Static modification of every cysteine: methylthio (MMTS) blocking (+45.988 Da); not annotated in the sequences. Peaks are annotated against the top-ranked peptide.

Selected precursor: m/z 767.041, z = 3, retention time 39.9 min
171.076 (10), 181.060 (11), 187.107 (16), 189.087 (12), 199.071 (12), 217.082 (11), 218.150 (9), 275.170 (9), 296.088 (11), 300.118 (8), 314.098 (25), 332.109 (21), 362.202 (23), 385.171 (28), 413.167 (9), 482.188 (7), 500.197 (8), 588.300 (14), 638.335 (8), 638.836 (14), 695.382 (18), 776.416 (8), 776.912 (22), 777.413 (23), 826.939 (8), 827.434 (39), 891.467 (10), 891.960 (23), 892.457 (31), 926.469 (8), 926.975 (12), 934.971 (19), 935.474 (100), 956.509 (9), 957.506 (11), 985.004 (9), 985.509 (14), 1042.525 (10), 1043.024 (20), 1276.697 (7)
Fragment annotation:
y2: 218.150
y3: 275.170
y4: 362.202
y6: 588.300
y10: 956.509
y12^2+: 638.335
y14^2+: 776.416
y15^2+: 826.939
y16^2+: 891.467
y17^2+: 934.971
b2: 217.082
b3: 332.109
y17-NH3^2+: 926.469
b2-H2O: 199.071
b3-H2O: 314.098
b4-H2O: 413.167
b5-H2O: 500.197
a2: 189.087
internal ASPE: 385.171
y17-NH3^2+ isotope: 926.975
y10 isotope: 957.506
Top hit: ESDVSETYIYRPLASPESGAK 99%
Modifications: none
Elemental formula: C100H155N25O37
Matched intensity: 41%
Backbone bonds with an ion: 12 of 20
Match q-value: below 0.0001
Residues the ladder does not order: E1-S2, Y8-I9, Y10-R11, P12-S15, P16-E17, A20-K21

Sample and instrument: The sample was sourced from Diaphorina citri. Protein digestion was performed with trypsin. The instrument in this experiment was Q Exactive.